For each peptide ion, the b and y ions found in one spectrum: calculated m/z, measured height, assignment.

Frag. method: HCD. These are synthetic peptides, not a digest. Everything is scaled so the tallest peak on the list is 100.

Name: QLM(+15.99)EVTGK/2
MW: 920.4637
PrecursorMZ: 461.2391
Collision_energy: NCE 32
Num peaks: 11
147.113 42 y1
204.134 62 y2
242.150 8 b2
305.182 100 y3
340.668 13 y6^2
397.210 2 y7^2
404.250 35 y4
533.293 45 y5
680.328 47 y6
775.365 3 b7
793.412 8 y7

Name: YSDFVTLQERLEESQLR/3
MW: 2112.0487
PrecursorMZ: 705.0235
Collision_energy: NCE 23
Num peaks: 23
175.119 3 y1
251.103 21 b2
366.130 15 b3
503.294 1 y4
513.198 8 b4
515.786 4 y8^2
580.307 9 y9^2
612.266 11 b5
620.304 1 b10^2
632.336 3 y5
644.336 16 y10^2
676.846 3 b11^2
700.878 21 y11^2
713.314 1 b6
751.402 100 y12^2
761.379 2 y6
800.936 59 y13^2
826.398 1 b7
874.463 36 y7
874.471 36 y14^2
931.984 82 y15^2
954.457 1 b8
975.500 39 y16^2

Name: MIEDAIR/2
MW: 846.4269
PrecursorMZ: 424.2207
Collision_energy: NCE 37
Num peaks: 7
175.119 48 y1
245.132 6 b2
288.203 6 y2
359.240 78 y3
474.267 38 y4
603.310 100 y5
716.394 37 y6

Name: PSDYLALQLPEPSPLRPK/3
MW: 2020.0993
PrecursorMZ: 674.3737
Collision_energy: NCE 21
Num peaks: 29
147.113 1 y1
185.092 14 b2
244.166 5 y2
300.119 11 b3
305.705 6 y5^2
397.748 52 y7^2
400.267 2 y3
463.182 11 b4
510.795 100 y9^2
567.338 25 y10^2
576.266 17 b5
610.404 9 y5
631.367 14 y11^2
647.304 28 b6
687.909 20 y12^2
697.436 4 y6
723.427 28 y13^2
760.388 15 b7
779.969 13 y14^2
794.488 45 y7
861.501 9 y15^2
888.446 41 b8
919.015 20 y16^2
923.531 4 y8
962.531 21 y17^2
1001.530 28 b9
1020.584 51 y9
1133.668 3 y10
1227.626 7 b11

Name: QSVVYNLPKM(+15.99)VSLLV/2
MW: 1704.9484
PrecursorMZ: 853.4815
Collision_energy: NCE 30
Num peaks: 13
216.098 62 b2
231.170 79 y2
315.166 100 b3
414.235 51 b4
577.298 10 b5
681.858 16 b12^2
691.341 7 b6
804.425 22 b7
902.538 49 y8
1015.622 13 y9
1129.665 16 y10
1292.728 13 y11
1391.797 13 y12